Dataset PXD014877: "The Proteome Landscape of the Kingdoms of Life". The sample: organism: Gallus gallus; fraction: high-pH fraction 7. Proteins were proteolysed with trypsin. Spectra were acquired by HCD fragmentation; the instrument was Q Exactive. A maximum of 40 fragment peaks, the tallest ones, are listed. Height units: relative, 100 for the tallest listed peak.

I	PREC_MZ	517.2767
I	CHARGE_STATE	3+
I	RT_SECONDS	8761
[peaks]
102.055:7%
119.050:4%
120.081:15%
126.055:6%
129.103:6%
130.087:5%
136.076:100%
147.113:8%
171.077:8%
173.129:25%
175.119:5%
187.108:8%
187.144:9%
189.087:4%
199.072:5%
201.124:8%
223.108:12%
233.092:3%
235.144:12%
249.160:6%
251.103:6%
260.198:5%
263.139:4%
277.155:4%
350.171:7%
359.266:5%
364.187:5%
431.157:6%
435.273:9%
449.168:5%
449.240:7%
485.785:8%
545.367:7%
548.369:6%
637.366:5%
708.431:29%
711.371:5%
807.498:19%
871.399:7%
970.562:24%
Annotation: 102.055 [a(1)] | 129.103 [y(1)-18] | 130.087 [y(1)-17] | 136.076 [immonium Y] | 147.113 [y(1)] | 173.129 [int SI-28] | 189.087 [a(2)] | 199.072 [b(2)-18] | 201.124 [int SI] | 223.108 [int SY-28] | 233.092 [int SY-18] | 235.144 [int YV-28] | 249.160 [int IY-28] | 251.103 [int SY] | 260.198 [y(2)] | 263.139 [int YV] | 277.155 [int IY] | 350.171 [int YK(cm)] | 359.266 [y(3)] | 364.187 [int YSI] | 449.168 [b(4)-18] | 449.240 [int VYK(cm)] | 485.785 [y(7)^2] | 545.367 [y(4)] | 708.431 [y(5)] | 807.498 [y(6)] | 970.562 [y(7)]
Leading candidate: ESYSIYVYK(cm)VLK (confidence 75%)
Precursor neutral mass: 1548.808 Da